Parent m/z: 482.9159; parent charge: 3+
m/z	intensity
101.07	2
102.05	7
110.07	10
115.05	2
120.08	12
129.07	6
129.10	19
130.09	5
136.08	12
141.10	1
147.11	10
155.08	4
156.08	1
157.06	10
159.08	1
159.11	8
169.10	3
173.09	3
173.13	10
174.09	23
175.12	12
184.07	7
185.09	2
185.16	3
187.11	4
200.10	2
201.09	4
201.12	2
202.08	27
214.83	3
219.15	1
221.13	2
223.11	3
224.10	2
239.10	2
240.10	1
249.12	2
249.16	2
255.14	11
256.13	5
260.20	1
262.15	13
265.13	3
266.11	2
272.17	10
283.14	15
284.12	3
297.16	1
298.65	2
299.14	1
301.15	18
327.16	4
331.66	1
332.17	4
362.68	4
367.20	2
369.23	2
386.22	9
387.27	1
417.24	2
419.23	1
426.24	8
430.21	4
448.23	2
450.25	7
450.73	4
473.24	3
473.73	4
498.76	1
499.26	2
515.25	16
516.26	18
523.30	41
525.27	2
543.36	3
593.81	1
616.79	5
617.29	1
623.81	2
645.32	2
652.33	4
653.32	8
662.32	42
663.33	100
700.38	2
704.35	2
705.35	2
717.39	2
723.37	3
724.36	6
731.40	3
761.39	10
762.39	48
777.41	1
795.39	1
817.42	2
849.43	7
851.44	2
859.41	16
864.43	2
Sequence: PAPTSAAGAAEPGPPR [very high]
Mods: none; Calculated monoisotopic mass: 1445.7263 Da; Precursor mass error: -0.3 ppm; Intensity explained: 19%; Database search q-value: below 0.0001; Stretches of unproven order: P1-A2, P3-T4, S5-A6
Explained peaks: 175.12 is y1 +R; 272.17 is y2 +P; 369.23 is y3 +P; 426.24 is y4 +G; 523.30 is y5 +P; 262.15 is y5²⁺; 652.33 is y6 +E; 723.37 is y7 +A; 851.44 is y9 +GA; 169.10 is b2 +PA; 367.20 is b4 +PT; 525.27 is b6 +SA; 653.32 is b8 +AG; 724.36 is b9 +A; 795.39 is b10 +A; 255.14 is y2-NH3; 141.10 is a2; 102.05 is imm(E)
Probable co-eluting peptide: NSVFENPR [z=2] - 202.08 is b2; 301.15 is b3; 386.22 is y3; 515.25 is y4; 662.32 is y5; 761.39 is y6

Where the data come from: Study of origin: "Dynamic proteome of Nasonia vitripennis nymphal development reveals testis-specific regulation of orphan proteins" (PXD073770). Taxon: Nasonia vitripennis. Digestion was done with trypsin. Data acquired on Q Exactive HF.